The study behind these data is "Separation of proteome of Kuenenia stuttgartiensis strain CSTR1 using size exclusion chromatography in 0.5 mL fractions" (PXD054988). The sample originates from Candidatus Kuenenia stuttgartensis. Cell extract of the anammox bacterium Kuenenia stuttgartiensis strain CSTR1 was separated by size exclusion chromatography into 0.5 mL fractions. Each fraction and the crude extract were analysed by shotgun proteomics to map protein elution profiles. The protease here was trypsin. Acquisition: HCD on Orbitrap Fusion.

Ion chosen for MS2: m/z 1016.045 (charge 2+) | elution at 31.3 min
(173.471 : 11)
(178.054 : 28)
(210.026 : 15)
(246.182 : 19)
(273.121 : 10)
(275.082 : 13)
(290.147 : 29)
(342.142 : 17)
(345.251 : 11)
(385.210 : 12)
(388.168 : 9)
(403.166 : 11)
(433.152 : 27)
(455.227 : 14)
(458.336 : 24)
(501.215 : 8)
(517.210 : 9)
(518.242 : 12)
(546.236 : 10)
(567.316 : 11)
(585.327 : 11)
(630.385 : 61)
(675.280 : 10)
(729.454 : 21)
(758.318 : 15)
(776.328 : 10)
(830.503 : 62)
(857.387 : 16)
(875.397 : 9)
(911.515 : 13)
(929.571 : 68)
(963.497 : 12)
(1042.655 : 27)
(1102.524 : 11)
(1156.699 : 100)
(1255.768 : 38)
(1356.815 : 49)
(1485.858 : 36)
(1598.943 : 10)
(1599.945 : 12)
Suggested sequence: ASNC(cam)LETVNIVTVGDLVVK
Conf.: 99%
Modified residues: carbamidomethylation on C4
Molecular formula: C87H151N23O30S
Bonds covered: 14 of 18
Source protein: DNA-directed RNA polymerase subunit alpha (rpoA, Q1Q168)
Protein's organism: Kuenenia stuttgartiensis
Assigned peaks:
| m/z | ion |
|---|---|
| 246.182 | y2 |
| 273.121 | b3 |
| 275.082 | int. NC(cam) |
| 345.251 | y3 |
| 385.210 | int. VGDL |
| 388.168 | int. NC(cam)L |
| 403.166 | int. C(cam)LE |
| 433.152 | b4 |
| 458.336 | y4 |
| 517.210 | int. NC(cam)LE |
| 518.242 | a5 |
| 546.236 | b5 |
| 630.385 | y6 |
| 675.280 | b6 |
| 729.454 | y7 |
| 758.318 | b7-18 |
| 776.328 | b7 |
| 830.503 | y8 |
| 857.387 | b8-18 |
| 875.397 | b8 |
| 929.571 | y9 |
| 1042.655 | y10 |
| 1102.524 | b10 |
| 1156.699 | y11 |
| 1255.768 | y12 |
| 1356.815 | y13 |
| 1485.858 | y14 |
| 1598.943 | y15 |
| 1599.945 | y15 isotope |